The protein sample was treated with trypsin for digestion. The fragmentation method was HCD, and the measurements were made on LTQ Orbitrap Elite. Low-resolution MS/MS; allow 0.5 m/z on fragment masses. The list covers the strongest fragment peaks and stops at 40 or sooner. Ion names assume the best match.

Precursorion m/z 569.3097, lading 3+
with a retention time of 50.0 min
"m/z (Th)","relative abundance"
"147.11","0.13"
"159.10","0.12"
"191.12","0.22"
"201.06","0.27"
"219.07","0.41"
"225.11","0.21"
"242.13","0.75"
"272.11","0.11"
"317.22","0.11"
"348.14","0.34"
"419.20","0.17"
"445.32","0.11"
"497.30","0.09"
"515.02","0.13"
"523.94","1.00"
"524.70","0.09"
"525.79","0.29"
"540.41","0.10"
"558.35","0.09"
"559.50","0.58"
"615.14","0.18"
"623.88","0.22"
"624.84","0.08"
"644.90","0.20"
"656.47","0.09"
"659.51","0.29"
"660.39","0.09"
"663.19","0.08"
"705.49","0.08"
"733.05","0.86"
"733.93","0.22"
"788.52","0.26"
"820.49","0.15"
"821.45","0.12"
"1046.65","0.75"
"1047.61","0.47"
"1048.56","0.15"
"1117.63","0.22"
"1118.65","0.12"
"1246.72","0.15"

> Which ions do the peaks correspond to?
mz,ion
147.11,y1
159.10,y3++
225.11,b2-NH3
242.13,b2
317.22,y3
445.32,y4
515.02,y9-H2O++
523.94,y9++
540.41,y5-H2O
558.35,y5
559.50,y10++
623.88,y11++
659.51,y12++
705.49,y6
733.05,y13++
820.49,y7
1046.65,y9
1047.61,y9 13C
1117.63,y10
1118.65,y10 13C
1246.72,y11

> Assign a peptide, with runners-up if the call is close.
LQFAEAPEDFLKAVK
Certainty: 99%
Lower-ranked matches: n/a

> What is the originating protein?
N-acetyltransferase domain-containing protein (Ccel_2809, B8I7N2, Ruminiclostridium cellulolyticum), residues 385 to 399.